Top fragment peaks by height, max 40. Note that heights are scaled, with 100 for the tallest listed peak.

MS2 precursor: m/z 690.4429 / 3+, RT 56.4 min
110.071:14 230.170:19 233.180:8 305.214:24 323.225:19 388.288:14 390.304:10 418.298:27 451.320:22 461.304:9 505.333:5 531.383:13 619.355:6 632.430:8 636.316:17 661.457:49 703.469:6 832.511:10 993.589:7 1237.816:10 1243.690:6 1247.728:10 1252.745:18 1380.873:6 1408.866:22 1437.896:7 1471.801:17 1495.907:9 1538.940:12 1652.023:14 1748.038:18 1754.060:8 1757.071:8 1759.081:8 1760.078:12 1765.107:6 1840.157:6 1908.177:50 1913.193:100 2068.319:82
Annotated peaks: [(451.320, "y1 +K[TMTpro]"), (661.457, "y3 +PL"), (1237.816, "y6 +SGK[TMTpro]"), (1437.896, "y8 +AE"), (1538.940, "y9 +T"), (1652.023, "y10 +I"), (418.298, "b1 +[TMTpro]-I"), (531.383, "b2 +I"), (632.430, "b3 +T"), (703.469, "b4 +A"), (832.511, "b5 +E"), (1408.866, "b8 +SGK[TMTpro]"), (390.304, "a1"), (1380.873, "a8"), (305.214, "tag ion")]
Best match: [TMTpro]-IITAESGK[TMTpro]PLK[TMTpro] - 99%
Monoisotopic mass: 2068.3078 Da | Precursor mass error: -0.4 ppm | Matched intensity: 33% | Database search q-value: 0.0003 | From protein: Succinate-semialdehyde dehydrogenase, mitochondrial (Aldh5a1, P51650) | Protein positions: 129-139 | Observed mass: 2068.307 Da | Order not fixed by the main ion series: S6-K8, P9-L10

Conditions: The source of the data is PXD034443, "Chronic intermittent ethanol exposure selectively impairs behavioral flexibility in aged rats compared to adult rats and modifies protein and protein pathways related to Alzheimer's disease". The sample is from Rattus norvegicus. Recorded for this sample: material: hippocampus; time: young adult (8 weeks old at start); tmt mix: ethanol gavage and water gavage rats; fraction: 19. The protease here was trypsin. The mass spectrometer was Q Exactive HF.